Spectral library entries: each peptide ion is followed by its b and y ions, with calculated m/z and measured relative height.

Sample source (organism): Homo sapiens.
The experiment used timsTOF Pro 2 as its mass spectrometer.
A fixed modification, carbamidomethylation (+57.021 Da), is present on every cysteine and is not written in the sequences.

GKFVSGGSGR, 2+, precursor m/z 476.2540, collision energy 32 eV
333.192/5000 (b3)
432.261/6001 (b4)
519.293/5000 (b5)
520.247/10000 (y6)
619.316/5498 (y7)

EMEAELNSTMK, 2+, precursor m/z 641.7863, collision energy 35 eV
390.133/7437 (b3)
466.233/8848 (y4)
580.276/7822 (y5)
693.360/7051 (y6)
822.403/5640 (y7)
893.440/10000 (y8)
1022.482/4487 (y9)

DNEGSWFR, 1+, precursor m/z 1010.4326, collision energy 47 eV
508.267/8613 (y3)
652.320/5537 (y5)
781.363/10000 (y6)
836.321/6616 (b7)
895.406/4922 (y7)

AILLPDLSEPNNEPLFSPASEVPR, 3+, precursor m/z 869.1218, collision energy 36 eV
298.213/9482 (b3)
371.240/2474 (y3)
378.206/9175 (y7(2+))
411.297/6289 (b4)
495.256/8042 (y9(2+))
500.283/6802 (y4)
508.349/4846 (b5)
587.315/9072 (y5)
600.325/7422 (y11(2+))
623.376/928 (b6)
664.846/7837 (y12(2+))
736.460/2268 (b7)
755.405/2886 (y7)
823.492/3093 (b8)
827.415/10000 (y15(2+))
842.437/9072 (y8)
952.535/5054 (b9)
989.505/4949 (y9)
1049.588/2268 (b10)
1098.034/7627 (y20(2+))
1102.589/5156 (y10)
1199.642/6392 (y11)
1406.716/5054 (b13)

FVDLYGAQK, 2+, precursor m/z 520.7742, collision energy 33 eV
247.144/7070 (b2)
275.171/8584 (y2)
346.208/10000 (y3)
362.171/7373 (b3)
403.230/8989 (y4)
475.255/5254 (b4)
566.293/7676 (y5)
679.377/4443 (y6)
794.404/9092 (y7)
893.473/909 (y8)

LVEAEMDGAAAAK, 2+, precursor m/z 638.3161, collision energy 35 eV
213.160/10000 (b2)
218.150/9385 (y2)
360.224/3772 (y4)
488.283/6313 (y6)
603.310/1316 (y7)
734.350/6753 (y8)
845.371/3420 (b8)
863.393/1754 (y9)
934.430/3157 (y10)
987.445/3948 (b10)
1063.472/5967 (y11)
1162.541/3948 (y12)